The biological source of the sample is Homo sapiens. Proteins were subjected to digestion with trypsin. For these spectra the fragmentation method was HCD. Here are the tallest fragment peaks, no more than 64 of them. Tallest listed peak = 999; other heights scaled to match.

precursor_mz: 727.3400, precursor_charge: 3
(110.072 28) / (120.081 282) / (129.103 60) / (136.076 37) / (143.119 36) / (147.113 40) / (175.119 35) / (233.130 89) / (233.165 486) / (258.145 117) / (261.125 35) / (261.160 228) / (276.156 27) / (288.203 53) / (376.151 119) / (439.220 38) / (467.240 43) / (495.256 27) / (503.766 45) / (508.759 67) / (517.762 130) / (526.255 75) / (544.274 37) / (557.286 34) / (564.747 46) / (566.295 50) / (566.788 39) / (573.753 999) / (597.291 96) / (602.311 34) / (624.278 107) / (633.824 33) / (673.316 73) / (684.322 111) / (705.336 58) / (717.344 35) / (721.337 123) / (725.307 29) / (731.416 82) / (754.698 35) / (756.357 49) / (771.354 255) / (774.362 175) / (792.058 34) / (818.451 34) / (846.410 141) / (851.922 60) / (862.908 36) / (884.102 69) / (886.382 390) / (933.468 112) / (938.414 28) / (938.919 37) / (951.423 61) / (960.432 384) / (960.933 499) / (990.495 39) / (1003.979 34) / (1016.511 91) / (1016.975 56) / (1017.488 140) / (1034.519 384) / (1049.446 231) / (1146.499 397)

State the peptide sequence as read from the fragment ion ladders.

At charge 3+, a precursor m/z of 727.3400 gives a neutral mass of 2178.998 Da.

y series, C-terminal residue first, counted from water plus a proton (19.018):
y1 147.113: +128.095 = K
y2 276.156: +129.043 = E
y3 439.220: +163.064 = Y
y4 526.255: +87.035 = S
y5 597.291: +71.036 = A
y6 684.322: +87.031 = S
y7 771.354: +87.032 = S
y8 886.382: +115.028 = D
y9 1049.446: +163.064 = Y
y10 1146.499: +97.053 = P
The whole peptide (MH+) lies 1033.51 above the last y ion, matching a gap of unknown composition

Reading from the N-terminal end, the b series starts at a proton (1.007):
b2 261.160: +260.153 = possibly F + L/I (order not shown)
b(n) 731.416: +470.256 = a gap of unknown composition
b(n) 818.451: +87.035 = S
b(n) 933.468: +115.017 = D
b(n) 1034.519: +101.051 = T

The steps fix [260.153][470.256]SDTPYDSSASYEK, where a mass stands for residues that they leave open.

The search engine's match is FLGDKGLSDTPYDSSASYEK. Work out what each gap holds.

FL weighs 260.152, for the gap of 260.153.
GDKGL weighs 470.249, for the gap of 470.256.
Total: 2178.996 Da calculated, 2178.998 Da from the precursor.

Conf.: 99%
Peaks accounted for: 120.08 -> imm(F); 129.10 -> y_1-H2O; 136.08 -> imm(Y); 147.11 -> y_1; 233.13 -> PY-CO internal; 233.17 -> a_2; 258.15 -> y_2-H2O; 261.13 -> PY internal; 261.16 -> b_2; 276.16 -> y_2; 376.15 -> PYD internal; 439.22 -> y_3; 467.24 -> b_9++; 508.76 -> b_10-H2O++; 517.76 -> b_10++; 526.26 -> y_4; 544.27 -> b_5-NH3; 557.29 -> b_11-H2O++; 564.75 -> y_10-H2O++; 566.30 -> b_11++; 573.75 -> y_10++; 597.29 -> y_5; 624.28 -> y_11++; 684.32 -> y_6; 705.34 -> b_13++; 721.34 -> precursor-H2O+++; 725.31 -> y_13++; 731.42 -> b_7; 771.35 -> y_7; 818.45 -> b_8; 886.38 -> y_8; 933.47 -> b_9; 951.42 -> y_18-H2O++; 960.43 -> y_18++; 960.93 -> y_18++ isotope; 1016.51 -> b_10-H2O; 1016.98 -> y_19++; 1017.49 -> b_10-NH3; 1034.52 -> b_10; 1049.45 -> y_9; 1146.50 -> y_10